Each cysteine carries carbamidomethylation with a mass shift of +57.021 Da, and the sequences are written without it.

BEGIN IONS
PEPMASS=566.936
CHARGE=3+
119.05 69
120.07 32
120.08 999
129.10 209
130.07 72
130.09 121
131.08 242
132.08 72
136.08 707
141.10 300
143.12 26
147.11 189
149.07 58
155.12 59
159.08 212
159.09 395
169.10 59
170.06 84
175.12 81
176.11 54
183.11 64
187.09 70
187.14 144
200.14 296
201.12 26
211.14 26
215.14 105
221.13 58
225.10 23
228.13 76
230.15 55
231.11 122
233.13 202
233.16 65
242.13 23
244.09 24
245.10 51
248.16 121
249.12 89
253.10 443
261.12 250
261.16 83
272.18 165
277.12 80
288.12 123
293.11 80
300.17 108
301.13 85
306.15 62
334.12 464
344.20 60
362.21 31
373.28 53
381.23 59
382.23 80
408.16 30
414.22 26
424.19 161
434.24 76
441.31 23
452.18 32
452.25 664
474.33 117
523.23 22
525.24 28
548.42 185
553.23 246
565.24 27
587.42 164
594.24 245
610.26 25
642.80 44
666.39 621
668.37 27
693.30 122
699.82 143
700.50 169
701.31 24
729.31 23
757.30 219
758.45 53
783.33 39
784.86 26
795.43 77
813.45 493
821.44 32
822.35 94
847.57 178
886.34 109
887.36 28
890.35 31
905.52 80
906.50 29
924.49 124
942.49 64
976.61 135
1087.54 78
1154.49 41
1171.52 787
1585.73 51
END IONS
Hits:
1. WM[Oxidation]PYYEFTLFGTK: 99%
Modifications: oxidation on M2
Molecular formula: C84H111N15O21S
Calculated mass: 1697.7800 Da
Share of listed intensity explained: 62%
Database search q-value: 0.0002
Protein: OPT oligopeptide transporter (SMACR_03063, A0A8S8ZU29)
Interpreted peaks: 147.11 is y1; 248.16 is y2; 452.25 is y4; 666.39 is y6; 813.45 is y7; 942.49 is y8; 334.12 is b2; 594.24 is b4; 757.30 is b5; 886.34 is b6; 129.10 is y1-H2O; 130.09 is y1-NH3; 230.15 is y2-H2O; 434.24 is y4-H2O; 924.49 is y8-H2O; 1087.54 is y9-H2O; 693.30 is b5-CH4SO; 822.35 is b6-CH4SO; 729.31 is a5; 131.08 is int. GT-CO; 159.08 is int. GT; 187.14 is int. TL-CO; 215.14 is int. TL; 221.13 is int. FT-CO; 231.11 is int. FT-H2O; 233.13 is int. PY-CO; 233.16 is int. LF-CO; 245.10 is int. M[Oxidation]P; 249.12 is int. FT; 261.12 is int. PY; 261.16 is int. LF; 277.12 is int. EF; 293.11 is int. YE; 306.15 is int. FGT; 344.20 is int. FTL-H2O; 362.21 is int. FTL; 408.16 is int. M[Oxidation]PY; 424.19 is int. PYY; 553.23 is int. PYYE; 120.08 is F immonium; 136.08 is Y immonium; 159.09 is W immonium

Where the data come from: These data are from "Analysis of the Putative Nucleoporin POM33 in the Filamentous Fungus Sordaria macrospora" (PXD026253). The biological material was derived from Sordaria macrospora. Sample conditions: material: mycelium; medium: biomalt maize medium (BMM), liquid; time: 3 days growth; extract: anti-TagRFP-T pulldown, in-gel tryptic digest. The proteins had been digested by trypsin. Instrument for these spectra: Q Exactive HF. Charge deconvolution was applied to those fragments whose charge was readable.